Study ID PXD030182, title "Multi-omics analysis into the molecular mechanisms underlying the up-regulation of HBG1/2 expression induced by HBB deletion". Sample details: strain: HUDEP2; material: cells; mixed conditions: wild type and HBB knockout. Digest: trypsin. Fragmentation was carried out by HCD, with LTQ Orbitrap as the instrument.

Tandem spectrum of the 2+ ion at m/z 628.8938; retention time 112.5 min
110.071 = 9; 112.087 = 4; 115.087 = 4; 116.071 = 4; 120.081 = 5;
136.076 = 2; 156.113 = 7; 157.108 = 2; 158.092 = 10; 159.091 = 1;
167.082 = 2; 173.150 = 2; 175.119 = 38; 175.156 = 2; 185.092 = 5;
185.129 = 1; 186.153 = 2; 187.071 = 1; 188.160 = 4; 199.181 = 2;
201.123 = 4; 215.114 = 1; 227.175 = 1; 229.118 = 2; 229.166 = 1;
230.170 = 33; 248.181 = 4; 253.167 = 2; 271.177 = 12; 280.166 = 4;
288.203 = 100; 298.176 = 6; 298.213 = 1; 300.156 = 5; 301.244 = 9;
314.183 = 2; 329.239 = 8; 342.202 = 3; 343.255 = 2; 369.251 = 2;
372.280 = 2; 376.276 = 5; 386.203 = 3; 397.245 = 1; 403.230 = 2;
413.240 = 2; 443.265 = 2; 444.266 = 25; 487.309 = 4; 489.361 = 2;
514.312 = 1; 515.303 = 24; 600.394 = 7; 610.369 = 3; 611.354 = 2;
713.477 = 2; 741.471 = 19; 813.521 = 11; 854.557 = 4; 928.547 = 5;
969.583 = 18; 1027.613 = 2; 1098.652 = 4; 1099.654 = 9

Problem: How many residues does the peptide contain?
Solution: It has 9 residues.

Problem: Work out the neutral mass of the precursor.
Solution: 1255.773 Da, found by subtracting 1.00728 from the m/z and multiplying the difference by 2.

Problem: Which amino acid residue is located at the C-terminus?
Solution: That is arginine (R).

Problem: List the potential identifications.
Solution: (tmt)-VDALLLDLR
Confidence: confident, 99%

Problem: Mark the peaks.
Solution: 112.087 = immonium R-NH3 | 157.108 = y1-H2O | 158.092 = y1-NH3 | 175.119 = y1 | 185.129 = internal AL | 187.071 = internal DA | 199.181 = internal LL-CO | 201.123 = internal LD-CO | 227.175 = internal LL | 229.118 = internal LD | 230.170 = intact tag | 271.177 = y2-NH3 | 288.203 = y2 | 298.213 = internal ALL | 300.156 = internal DAL | 301.244 = a1 | 329.239 = b1 | 342.202 = internal LLD | 386.203 = y3-NH3 | 403.230 = y3 | 413.240 = internal DALL | 444.266 = b2 | 487.309 = a3 | 515.303 = b3 | 713.477 = a5 | 741.471 = b5 | 813.521 = y7 | 854.557 = b6 | 928.547 = y8 | 969.583 = b7

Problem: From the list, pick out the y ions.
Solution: y1, y2, y3, y7 and y8.